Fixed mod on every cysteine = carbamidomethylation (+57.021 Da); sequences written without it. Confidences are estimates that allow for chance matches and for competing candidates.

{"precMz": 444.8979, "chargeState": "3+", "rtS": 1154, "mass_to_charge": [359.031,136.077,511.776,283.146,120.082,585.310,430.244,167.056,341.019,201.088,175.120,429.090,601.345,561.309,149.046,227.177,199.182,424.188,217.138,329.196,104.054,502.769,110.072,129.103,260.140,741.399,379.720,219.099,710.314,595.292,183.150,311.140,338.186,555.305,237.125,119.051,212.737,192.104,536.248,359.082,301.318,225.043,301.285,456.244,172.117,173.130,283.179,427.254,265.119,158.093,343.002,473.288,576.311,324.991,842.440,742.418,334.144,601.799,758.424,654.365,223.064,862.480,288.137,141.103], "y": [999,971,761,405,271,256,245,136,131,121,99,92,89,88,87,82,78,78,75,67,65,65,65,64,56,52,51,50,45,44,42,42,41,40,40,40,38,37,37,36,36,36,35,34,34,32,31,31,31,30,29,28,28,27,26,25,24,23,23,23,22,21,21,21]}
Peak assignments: imm(F) (120.082) | imm(Y) (136.077) | y1-NH3 (158.093) | y1 (175.120) | int. YT-CO (237.125) | int. YT (265.119) | a2 (283.146) | b2 (311.140) | y3 (329.196) | y7++ (379.720) | y8++ (430.244) | y9-H2O++ (502.769) | y9++ (511.776) | y5-NH3 (555.305) | y10-H2O++ (576.311) | y10++ (585.310) | y6-NH3 (654.365) | y7-NH3 (741.399) | y7 (758.424)
Potential peptides:
1. YFYTSVSRPGR [confident]
Molecular formula: C61H89N17O17
Share of listed intensity explained: 52%
Bond coverage: 6 of 10
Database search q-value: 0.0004
Organism: Homo sapiens
Precursor neutral mass: 1331.672 Da

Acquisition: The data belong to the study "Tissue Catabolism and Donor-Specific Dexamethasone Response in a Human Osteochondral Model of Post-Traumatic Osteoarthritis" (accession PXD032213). Sample from Homo sapiens. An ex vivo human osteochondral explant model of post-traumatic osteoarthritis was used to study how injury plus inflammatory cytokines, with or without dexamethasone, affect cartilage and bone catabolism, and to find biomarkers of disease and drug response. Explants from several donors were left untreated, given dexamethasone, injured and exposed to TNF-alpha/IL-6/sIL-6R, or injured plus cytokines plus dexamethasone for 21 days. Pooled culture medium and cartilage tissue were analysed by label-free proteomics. For digestion, trypsin was used. Spectra were acquired by HCD fragmentation; the instrument was Q Exactive HF-X.